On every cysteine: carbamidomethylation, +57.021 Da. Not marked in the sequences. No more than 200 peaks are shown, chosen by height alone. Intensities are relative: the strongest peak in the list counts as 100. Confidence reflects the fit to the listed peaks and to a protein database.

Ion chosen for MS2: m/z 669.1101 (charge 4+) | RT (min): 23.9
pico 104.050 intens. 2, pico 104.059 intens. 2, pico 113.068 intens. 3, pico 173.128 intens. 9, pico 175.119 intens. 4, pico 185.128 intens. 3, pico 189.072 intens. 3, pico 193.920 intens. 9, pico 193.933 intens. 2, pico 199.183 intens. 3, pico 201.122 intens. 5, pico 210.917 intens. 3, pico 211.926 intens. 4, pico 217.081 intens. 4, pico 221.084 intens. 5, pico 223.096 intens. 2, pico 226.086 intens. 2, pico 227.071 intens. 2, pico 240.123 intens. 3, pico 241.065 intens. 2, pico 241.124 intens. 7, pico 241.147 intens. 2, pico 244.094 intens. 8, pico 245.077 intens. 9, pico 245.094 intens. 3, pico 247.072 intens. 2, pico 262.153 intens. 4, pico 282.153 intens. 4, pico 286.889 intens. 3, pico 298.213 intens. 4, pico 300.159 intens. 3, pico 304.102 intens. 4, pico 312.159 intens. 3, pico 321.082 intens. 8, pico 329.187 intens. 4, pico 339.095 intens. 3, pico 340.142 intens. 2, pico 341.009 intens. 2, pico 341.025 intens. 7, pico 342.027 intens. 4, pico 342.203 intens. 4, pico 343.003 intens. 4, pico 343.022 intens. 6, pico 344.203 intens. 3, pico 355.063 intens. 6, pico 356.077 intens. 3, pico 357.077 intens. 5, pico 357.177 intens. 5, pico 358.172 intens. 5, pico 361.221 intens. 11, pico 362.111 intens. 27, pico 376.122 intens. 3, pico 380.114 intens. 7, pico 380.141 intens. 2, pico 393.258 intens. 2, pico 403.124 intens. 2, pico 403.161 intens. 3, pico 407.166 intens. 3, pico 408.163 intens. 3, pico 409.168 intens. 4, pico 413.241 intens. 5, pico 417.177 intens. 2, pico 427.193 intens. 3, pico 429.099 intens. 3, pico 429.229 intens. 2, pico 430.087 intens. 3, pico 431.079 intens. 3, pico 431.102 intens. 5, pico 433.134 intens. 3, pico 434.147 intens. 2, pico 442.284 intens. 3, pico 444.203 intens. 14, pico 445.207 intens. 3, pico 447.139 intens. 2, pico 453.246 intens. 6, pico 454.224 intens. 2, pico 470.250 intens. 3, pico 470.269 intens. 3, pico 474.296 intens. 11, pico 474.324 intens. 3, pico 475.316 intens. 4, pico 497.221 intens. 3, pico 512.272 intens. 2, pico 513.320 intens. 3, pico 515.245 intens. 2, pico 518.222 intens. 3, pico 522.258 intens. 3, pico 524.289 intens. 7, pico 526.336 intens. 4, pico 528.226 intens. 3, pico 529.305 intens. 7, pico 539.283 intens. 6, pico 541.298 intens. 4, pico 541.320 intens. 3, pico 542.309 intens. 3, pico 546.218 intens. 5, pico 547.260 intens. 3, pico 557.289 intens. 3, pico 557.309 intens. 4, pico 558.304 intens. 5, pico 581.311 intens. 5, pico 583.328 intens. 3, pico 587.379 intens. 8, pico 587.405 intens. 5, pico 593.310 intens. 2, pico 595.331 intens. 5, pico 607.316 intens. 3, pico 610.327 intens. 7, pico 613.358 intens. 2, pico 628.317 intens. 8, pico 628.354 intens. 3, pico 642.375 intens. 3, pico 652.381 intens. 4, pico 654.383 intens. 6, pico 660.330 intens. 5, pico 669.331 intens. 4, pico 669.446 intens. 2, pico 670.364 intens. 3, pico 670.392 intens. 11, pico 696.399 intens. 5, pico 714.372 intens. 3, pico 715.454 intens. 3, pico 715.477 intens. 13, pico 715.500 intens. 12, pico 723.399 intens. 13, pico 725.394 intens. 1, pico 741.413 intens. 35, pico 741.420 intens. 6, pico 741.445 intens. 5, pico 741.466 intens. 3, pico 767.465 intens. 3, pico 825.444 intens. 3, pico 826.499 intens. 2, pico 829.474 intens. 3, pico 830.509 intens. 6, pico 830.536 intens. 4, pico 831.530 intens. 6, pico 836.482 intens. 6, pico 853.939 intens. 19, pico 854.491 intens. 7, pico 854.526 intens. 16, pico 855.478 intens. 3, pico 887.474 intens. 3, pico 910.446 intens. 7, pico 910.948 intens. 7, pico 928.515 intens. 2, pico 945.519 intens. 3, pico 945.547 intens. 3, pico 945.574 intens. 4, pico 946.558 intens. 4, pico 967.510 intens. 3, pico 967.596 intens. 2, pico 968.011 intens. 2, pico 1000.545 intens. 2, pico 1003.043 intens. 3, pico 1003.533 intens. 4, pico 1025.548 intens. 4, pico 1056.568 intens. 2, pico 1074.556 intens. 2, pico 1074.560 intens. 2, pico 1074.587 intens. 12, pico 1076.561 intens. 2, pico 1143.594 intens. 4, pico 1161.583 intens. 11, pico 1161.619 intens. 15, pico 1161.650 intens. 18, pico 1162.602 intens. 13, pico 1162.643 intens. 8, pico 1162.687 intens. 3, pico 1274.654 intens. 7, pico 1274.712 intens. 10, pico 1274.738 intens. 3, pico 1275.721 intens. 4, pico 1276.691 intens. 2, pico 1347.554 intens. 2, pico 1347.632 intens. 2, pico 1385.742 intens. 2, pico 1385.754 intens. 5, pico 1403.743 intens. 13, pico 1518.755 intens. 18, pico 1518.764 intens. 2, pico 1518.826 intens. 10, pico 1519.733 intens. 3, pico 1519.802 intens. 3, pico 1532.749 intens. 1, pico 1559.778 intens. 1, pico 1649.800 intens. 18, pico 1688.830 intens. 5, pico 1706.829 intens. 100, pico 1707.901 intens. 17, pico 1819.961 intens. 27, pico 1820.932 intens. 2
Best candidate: SLQDIIAILGMDELSEDDKLIVSR, high, 99%
Modifications: none
Chemical formula: C115H197N29O41S
Precursor mass error: +6.4 ppm
Cleavages seen: 21 of 23
Residues the ladder does not order: S1-L2, I6-A7
Fragment assignments:
175.119	y1
262.153	y2
361.221	y3
474.296	y4
587.379	y5
715.477	y6
830.509	y7
945.519	y8
1074.587	y9
1161.619	y10
581.311	y10²⁺
1274.712	y11
1403.743	y12
1518.755	y13
1649.800	y14
1706.829	y15
910.446	y16²⁺
607.316	y16³⁺
201.122	b2
329.187	b3
444.203	b4
557.289	b5
741.413	b7
854.491	b8
967.596	b9
928.515	y8-NH3
1056.568	y9-H2O
1143.594	y10-H2O
1385.754	y12-H2O
1688.830	y15-H2O
312.159	b3-NH3
539.283	b5-H2O
723.399	b7-H2O
836.482	b8-H2O
173.128	a2
826.499	a8
185.128	int IA
217.081	int SE
244.094	int QD
245.077	int DE
247.072	int MD
298.213	int IIA
342.203	int DII
357.177	int LQD
413.241	int DIIA
417.177	int LGMD
104.050	immonium M
445.207	b4+i
910.948	y16²⁺+i
1275.721	y11+i

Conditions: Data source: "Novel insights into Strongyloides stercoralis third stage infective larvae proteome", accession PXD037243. The biological source of the sample is Strongyloides stercoralis. The study characterises the proteome of Strongyloides stercoralis infective third-stage larvae (iL3) cultured from the stool of an infected person. Identified proteins were annotated by GO and InterPro terms and screened for low homology and predicted B-cell epitopes to propose serodiagnostic candidates. There is no comparison between conditions. Enzyme: trypsin. What were the spectra measured on? TripleTOF 5600.